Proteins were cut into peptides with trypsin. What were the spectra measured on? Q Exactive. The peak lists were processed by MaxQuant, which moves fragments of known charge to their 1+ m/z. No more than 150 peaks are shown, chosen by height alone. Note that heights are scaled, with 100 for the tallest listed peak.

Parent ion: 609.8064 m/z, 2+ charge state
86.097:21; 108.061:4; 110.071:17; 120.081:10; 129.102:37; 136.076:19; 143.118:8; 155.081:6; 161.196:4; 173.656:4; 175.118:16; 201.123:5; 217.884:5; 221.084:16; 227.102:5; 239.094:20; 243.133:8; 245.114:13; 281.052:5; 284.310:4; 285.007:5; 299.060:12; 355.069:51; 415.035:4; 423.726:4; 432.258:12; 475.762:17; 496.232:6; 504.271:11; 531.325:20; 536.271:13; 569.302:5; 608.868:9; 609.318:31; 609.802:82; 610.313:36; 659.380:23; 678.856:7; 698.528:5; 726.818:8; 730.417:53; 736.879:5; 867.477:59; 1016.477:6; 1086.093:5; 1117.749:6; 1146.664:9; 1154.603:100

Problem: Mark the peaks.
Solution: y1 at 175.118; y4 at 432.258; y5 at 531.325; y6 at 659.380; y7 at 730.417; y8 at 867.477; y10²⁺ at 536.271; y10-CH4SO²⁺ at 504.271; b5-CH4SO at 496.232; parent²⁺ at 609.802; imm. H at 110.071; imm. F at 120.081

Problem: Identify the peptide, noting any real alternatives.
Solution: FGM[+15.9949]HAQVGTVR (prob. 99%)

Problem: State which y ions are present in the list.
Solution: y1, y4, y5, y6, y7, y8 and y10.

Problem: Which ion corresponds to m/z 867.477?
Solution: m/z 867.477, ion y8, the last 8 residues (HAQVGTVR), charge 1+.